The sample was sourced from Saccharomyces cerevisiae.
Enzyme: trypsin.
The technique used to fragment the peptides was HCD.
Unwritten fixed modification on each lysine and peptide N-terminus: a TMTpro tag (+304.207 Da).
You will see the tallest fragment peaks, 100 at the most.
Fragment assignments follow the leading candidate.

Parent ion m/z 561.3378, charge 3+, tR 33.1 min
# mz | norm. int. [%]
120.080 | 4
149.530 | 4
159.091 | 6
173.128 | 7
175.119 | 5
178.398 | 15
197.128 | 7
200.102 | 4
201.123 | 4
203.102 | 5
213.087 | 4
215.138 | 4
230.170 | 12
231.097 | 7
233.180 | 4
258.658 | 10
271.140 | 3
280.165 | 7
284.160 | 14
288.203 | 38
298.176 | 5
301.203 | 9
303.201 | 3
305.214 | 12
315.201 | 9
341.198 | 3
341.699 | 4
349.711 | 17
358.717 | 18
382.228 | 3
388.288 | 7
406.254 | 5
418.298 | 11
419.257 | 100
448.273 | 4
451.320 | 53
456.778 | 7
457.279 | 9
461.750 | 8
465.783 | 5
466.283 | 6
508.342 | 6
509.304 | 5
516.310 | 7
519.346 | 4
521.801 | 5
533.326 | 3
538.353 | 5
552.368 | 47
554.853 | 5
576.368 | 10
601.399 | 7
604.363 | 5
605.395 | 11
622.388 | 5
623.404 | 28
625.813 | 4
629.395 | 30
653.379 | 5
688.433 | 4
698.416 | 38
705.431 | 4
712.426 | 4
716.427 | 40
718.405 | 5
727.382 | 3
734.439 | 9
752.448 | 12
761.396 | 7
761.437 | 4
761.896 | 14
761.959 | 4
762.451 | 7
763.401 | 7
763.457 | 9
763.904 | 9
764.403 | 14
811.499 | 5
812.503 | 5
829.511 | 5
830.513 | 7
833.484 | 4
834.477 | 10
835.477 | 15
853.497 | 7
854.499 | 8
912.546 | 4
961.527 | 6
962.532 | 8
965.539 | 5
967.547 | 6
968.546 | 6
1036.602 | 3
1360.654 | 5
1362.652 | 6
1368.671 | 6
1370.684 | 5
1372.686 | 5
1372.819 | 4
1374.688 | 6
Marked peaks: 451.320: y1, 552.368: y2, 623.404: y3, 752.448: y4, 853.497: y5, 419.257: b1, 516.310: b2, 629.395: b3, 716.427: b4, 829.511: b5, 605.395: y3-H2O, 303.201: y3-H2O^2, 734.439: y4-H2O, 698.416: b4-H2O, 811.499: b5-H2O, 912.546: b6-H2O, 601.399: a3, 688.433: a4, 173.128: LS-CO internal, 197.128: LT-H2O internal, 201.123: LS internal, 203.102: TE-CO internal, 213.087: TE-H2O internal, 215.138: LT internal, 231.097: TE internal, 280.165: PLS-H2O internal, 298.176: PLS internal, 305.214: tag ion, 812.503: b5-H2O 13C, 854.499: y5 13C
Top candidate: NPLSLTEATK
Probability correct: 0.99
Modified residues: only the fixed ones; Bond coverage: 9 of 9; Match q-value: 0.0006; Taxon: Saccharomyces cerevisiae; Precursor neutral mass: 1680.992 Da; Stretches of unproven order: none